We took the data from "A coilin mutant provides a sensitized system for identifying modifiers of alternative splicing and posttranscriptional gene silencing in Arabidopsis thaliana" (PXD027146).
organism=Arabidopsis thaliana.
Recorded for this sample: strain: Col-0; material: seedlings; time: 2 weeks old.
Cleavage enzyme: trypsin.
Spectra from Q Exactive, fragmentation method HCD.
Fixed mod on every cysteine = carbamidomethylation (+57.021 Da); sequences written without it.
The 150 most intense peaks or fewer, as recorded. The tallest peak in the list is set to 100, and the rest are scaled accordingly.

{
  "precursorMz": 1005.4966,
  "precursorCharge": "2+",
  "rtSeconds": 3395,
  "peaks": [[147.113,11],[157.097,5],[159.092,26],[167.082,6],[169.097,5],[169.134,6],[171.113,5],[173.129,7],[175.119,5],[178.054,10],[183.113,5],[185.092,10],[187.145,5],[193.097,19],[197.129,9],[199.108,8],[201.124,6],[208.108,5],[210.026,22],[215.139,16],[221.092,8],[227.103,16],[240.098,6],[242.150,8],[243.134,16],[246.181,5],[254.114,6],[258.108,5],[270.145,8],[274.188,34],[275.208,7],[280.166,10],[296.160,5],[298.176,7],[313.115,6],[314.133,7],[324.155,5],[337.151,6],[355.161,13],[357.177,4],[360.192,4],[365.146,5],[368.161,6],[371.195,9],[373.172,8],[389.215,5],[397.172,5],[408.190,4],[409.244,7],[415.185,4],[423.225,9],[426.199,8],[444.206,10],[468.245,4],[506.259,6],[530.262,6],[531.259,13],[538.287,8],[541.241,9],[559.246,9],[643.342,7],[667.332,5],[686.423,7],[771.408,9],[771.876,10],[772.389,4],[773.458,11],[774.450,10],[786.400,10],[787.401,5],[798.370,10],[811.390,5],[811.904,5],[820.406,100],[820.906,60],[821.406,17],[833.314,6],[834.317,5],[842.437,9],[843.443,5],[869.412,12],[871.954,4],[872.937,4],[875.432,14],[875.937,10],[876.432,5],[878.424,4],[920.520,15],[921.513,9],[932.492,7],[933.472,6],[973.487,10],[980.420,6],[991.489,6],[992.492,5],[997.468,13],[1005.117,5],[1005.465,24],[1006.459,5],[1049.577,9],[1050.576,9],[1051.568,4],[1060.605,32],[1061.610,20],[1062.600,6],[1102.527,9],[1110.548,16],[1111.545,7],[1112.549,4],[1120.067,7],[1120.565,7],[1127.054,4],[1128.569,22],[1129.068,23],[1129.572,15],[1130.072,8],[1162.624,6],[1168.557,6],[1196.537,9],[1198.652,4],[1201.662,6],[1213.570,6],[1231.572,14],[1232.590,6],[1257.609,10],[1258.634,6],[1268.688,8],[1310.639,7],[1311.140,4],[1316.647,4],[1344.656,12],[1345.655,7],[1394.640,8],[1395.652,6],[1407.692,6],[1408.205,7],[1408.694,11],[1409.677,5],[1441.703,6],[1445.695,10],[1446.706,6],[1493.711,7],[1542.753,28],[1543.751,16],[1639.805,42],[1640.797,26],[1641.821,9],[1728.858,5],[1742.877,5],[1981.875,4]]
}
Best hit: IEQPPTSFLQAMEEYVK
Probability correct: 99%
Modifications: none
Calculated mass: 2008.9816 Da
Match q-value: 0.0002
Measured neutral mass: 2008.979 Da
What each peak is: 147.113 [y1] | 215.139 [a2] | 243.134 [b2] | 246.181 [y2] | 296.160 [int PPT] | 337.151 [int EQP-H2O] | 355.161 [int EQP] | 371.195 [b3] | 389.215 [int FLQ] | 409.244 [y3] | 468.245 [b4] | 530.262 [int PPTSF] | 538.287 [y4] | 643.342 [int PPTSFL] | 667.332 [y5] | 771.876 [y13++] | 798.370 [y6] | 820.406 [y14++] | 820.906 [y14++ iso1] | 821.406 [y14++ iso2] | 869.412 [y7] | 875.432 [y15-H2O++] | 875.937 [y15-H2O++ iso1] | 876.432 [y15-H2O++ iso2] | 997.468 [y8] | 1110.548 [y9] | 1111.545 [y9 iso1] | 1112.549 [y9 iso2] | 1257.609 [y10] | 1344.656 [y11] | 1345.655 [y11 iso1] | 1445.695 [y12] | 1446.706 [y12 iso1] | 1542.753 [y13] | 1543.751 [y13 iso1] | 1639.805 [y14] | 1640.797 [y14 iso1]